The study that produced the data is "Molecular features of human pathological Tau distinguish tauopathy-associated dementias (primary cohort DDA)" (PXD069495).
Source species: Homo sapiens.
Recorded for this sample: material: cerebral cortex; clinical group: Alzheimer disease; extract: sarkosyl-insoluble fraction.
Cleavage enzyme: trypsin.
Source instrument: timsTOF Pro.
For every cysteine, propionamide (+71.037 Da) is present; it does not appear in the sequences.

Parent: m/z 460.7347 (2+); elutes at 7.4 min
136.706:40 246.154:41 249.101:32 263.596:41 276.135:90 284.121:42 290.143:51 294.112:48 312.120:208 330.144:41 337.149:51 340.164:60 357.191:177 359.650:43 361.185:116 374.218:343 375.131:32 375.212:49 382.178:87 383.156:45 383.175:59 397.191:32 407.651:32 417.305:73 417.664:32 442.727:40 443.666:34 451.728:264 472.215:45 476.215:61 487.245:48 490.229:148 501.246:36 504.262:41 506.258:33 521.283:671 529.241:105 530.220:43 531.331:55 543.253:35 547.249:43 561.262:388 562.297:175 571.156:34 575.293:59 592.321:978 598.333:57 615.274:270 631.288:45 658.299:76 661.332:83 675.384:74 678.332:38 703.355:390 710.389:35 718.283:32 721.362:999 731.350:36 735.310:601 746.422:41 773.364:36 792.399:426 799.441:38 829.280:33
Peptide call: QAEAFQAR
Match confidence: 99%
Other candidates: -
Modifications: none
Molecular formula: C39H61N13O13
Error: +4.0 ppm
Intensity explained: 60%
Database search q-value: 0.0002
Organism: Homo sapiens
Precursor neutral mass: 919.455 Da
Cleavage: one end was not made by the enzyme
Order not fixed by the main ion series: A7-R8
Peaks accounted for: 246.154 (y2); 276.135 (FQ internal); 312.120 (b3-NH3); 357.191 (y3-NH3); 361.185 (y6^2); 374.218 (y3); 383.156 (b4-NH3); 451.728 (prec-H2O^2); 476.215 (EAFQ internal); 504.262 (y4-NH3); 521.283 (y4); 529.241 (b5-H2O); 530.220 (b5-NH3); 547.249 (b5); 575.293 (y5-NH3); 592.321 (y5); 703.355 (y6-H2O); 721.362 (y6); 792.399 (y7)